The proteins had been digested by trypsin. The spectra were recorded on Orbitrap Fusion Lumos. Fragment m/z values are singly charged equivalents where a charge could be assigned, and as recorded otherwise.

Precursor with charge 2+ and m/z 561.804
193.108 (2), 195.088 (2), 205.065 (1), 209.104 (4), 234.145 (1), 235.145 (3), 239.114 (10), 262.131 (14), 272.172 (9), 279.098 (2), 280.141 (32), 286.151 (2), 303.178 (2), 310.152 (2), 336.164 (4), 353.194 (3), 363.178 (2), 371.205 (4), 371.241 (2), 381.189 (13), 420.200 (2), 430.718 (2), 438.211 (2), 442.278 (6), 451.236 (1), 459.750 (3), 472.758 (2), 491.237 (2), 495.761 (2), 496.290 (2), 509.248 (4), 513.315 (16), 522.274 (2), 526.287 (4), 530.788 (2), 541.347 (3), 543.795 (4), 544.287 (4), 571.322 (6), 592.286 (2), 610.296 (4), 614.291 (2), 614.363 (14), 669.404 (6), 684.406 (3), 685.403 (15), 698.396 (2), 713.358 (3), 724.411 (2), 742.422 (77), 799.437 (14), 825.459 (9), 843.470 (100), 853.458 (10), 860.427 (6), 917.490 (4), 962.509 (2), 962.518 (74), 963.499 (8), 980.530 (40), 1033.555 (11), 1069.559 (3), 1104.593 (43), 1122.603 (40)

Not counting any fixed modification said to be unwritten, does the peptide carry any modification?
No, none to report.

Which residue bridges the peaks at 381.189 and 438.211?
Here the gap is 57.022, a match for glycine (G) with its residue mass of 57.021.

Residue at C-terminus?
That is arginine (R).

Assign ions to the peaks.
843.47 -> y9+, 742.42 -> y8+, 962.52 -> y10-H2O+, 1122.60 -> precursor+, 980.53 -> y10+, 280.14 -> b3+, 513.32 -> y5+, 685.40 -> y7+, 262.13 -> b3-H2O+, 614.36 -> y6+, 381.19 -> b4+, 1033.56 -> y11-H2O+, 239.11 -> int. HT, 825.46 -> y9-H2O+, 963.50 -> y10-NH3+, 209.10 -> int. AH, 526.29 -> y11++, 610.30 -> b7+, 509.25 -> b6+, 353.19 -> a4+, 303.18 -> y3+, 420.20 -> b5-H2O+, 310.15 -> int. AHT, 363.18 -> b4-H2O+, 286.15 -> y3-NH3+, 592.29 -> b7-H2O+, 496.29 -> y5-NH3+, 491.24 -> b6-H2O+, 438.21 -> b5+, 724.41 -> y8-H2O+

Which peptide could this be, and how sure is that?
AAHTGATPIAGR - 99%

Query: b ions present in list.
b3, b4, b5, b6 and b7.

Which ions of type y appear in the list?
y3, y5, y6, y7, y8, y9, y10 and y11.